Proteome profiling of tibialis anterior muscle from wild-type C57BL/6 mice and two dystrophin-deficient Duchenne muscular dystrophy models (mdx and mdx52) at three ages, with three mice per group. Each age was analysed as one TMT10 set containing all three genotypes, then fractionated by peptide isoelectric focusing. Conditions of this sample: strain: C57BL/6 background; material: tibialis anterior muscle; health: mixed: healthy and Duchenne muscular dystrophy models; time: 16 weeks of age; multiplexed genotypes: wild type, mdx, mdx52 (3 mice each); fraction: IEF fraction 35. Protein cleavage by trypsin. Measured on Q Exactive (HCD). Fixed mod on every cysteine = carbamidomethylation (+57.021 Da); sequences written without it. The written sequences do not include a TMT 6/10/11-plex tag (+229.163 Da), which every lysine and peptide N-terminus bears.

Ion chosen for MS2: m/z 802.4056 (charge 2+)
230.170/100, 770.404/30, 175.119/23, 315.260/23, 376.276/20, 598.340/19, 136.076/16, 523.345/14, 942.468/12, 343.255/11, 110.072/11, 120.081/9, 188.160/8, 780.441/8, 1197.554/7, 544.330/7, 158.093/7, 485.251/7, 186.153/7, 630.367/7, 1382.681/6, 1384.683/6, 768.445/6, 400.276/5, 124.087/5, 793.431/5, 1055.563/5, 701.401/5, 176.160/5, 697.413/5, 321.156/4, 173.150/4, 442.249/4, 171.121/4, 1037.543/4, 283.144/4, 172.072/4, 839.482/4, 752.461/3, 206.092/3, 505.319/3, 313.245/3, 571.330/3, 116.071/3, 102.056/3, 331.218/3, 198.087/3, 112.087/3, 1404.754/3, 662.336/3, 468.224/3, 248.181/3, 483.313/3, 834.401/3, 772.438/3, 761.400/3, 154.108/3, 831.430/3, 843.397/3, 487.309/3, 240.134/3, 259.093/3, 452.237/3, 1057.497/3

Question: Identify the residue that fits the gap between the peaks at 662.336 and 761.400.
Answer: The difference is 99.064, which corresponds to valine (V), residue mass 99.068.

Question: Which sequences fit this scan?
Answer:
- IGM(ox)DVAASEFYR 0.99

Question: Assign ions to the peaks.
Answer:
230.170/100 whole tag, 770.404/30 precursor-CH4SO++, 175.119/23 y1+, 315.260/23 a1+, 376.276/20 unassigned, 598.340/19 b4-CH4SO+, 136.076/16 immonium Y, 523.345/14 unassigned, 942.468/12 y8+, 343.255/11 b1+, 110.072/11 unassigned, 120.081/9 immonium F, 188.160/8 unassigned, 780.441/8 unassigned, 1197.554/7 y11-CH4SO+, 544.330/7 unassigned, 158.093/7 y1-NH3+, 485.251/7 y3+, 186.153/7 unassigned, 630.367/7 unassigned, 1382.681/6 unassigned, 1384.683/6 unassigned, 768.445/6 b6-CH4SO+, 400.276/5 b2+, 124.087/5 unassigned, 793.431/5 unassigned, 1055.563/5 b9-CH4SO+, 701.401/5 unassigned, 176.160/5 unassigned, 697.413/5 b5-CH4SO+, 321.156/4 y2-NH3+, 173.150/4 unassigned, 442.249/4 unassigned, 171.121/4 unassigned, 1037.543/4 unassigned, 283.144/4 unassigned, 172.072/4 unassigned, 839.482/4 b7-CH4SO+, 752.461/3 unassigned, 206.092/3 unassigned, 505.319/3 unassigned, 313.245/3 unassigned, 571.330/3 unassigned, 116.071/3 unassigned, 102.056/3 immonium E, 331.218/3 unassigned, 198.087/3 unassigned, 112.087/3 immonium R-NH3, 1404.754/3 unassigned, 662.336/3 b4+, 468.224/3 y3-NH3+, 248.181/3 unassigned, 483.313/3 b3-CH4SO+, 834.401/3 unassigned, 772.438/3 unassigned, 761.400/3 b5+, 154.108/3 unassigned, 831.430/3 unassigned, 843.397/3 y7+, 487.309/3 unassigned, 240.134/3 unassigned, 259.093/3 unassigned, 452.237/3 unassigned, 1057.497/3 y9+

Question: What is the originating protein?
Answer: Gamma-enolase (Eno2, P17183), residues 242 to 253; number of other genes with the same peptide: 2.

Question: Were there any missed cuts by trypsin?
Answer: Zero missed sites.